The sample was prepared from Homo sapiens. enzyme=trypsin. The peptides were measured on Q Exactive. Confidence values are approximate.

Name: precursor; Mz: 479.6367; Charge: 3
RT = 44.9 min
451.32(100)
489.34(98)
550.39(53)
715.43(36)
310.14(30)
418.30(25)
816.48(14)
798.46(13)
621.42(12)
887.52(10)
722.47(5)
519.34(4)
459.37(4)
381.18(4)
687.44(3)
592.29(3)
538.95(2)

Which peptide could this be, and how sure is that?
(+304.21)-IAPETAVK(+304.21) - 0.99

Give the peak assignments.
| m/z | ion |
|---|---|
| 451.32 | y1 |
| 550.39 | y2 |
| 621.42 | y3 |
| 722.47 | y4 |
| 418.30 | b1 |
| 489.34 | b2 |
| 715.43 | b4 |
| 816.48 | b5 |
| 887.52 | b6 |
| 798.46 | b5-H2O |
| 687.44 | a4 |

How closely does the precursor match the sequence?
Using the theoretical m/z of 479.6371, one obtains an error of -0.9 ppm.

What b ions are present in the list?
b1, b2, b4, b5 and b6.

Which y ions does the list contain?
y1, y2, y3 and y4.